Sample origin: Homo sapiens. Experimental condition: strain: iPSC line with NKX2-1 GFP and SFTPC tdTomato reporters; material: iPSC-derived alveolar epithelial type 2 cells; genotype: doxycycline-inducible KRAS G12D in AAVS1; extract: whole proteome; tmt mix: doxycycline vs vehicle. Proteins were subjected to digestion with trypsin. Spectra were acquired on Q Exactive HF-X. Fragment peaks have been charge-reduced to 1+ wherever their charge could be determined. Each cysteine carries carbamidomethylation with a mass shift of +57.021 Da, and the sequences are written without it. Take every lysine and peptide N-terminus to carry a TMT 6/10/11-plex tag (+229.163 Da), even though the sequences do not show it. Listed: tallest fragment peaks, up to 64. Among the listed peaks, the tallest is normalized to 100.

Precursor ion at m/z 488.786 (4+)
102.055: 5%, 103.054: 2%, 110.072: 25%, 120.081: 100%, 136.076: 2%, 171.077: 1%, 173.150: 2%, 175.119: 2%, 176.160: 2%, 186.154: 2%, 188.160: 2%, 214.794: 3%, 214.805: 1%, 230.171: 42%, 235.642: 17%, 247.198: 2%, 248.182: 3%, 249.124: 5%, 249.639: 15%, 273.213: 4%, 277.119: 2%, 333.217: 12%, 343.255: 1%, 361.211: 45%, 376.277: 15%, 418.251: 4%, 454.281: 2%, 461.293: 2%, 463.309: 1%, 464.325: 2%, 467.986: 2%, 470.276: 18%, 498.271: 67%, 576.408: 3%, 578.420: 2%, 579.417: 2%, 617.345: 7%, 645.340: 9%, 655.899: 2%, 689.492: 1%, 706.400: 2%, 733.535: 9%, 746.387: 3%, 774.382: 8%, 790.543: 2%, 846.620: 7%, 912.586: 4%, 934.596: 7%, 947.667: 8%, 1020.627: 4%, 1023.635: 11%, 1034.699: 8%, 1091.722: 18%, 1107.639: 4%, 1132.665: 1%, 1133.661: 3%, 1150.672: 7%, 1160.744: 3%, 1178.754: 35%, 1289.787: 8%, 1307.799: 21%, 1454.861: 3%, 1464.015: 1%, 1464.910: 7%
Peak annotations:
| m/z | ion |
|---|---|
| 102.055 | imm. E |
| 110.072 | imm. H |
| 120.081 | imm. F |
| 230.171 | intact tag |
| 249.124 | int(FE-CO) |
| 249.639 | b(2)++ |
| 277.119 | int(FE) |
| 333.217 | a(1) |
| 361.211 | b(1) |
| 376.277 | y(1) |
| 470.276 | a(2) |
| 498.271 | b(2) |
| 617.345 | a(3) |
| 645.340 | b(3) |
| 733.535 | y(2) |
| 746.387 | a(4) |
| 774.382 | b(4) |
| 846.620 | y(3) |
| 947.667 | y(4) |
| 1034.699 | y(5) |
| 1091.722 | y(6) |
| 1160.744 | y(7)-H2O |
| 1178.754 | y(7) |
| 1289.787 | y(8)-H2O |
| 1307.799 | y(8) |
| 1454.861 | y(9) |
Assignment: MHFESGSTLKK - 99%
PTMs: only the fixed ones
Calculated monoisotopic mass: 1951.1170 Da
Share of listed intensity explained: 80%
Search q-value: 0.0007
Protein: Ubiquitin carboxyl-terminal hydrolase isozyme L3 (UCHL3, P15374)
Position in protein: 111-121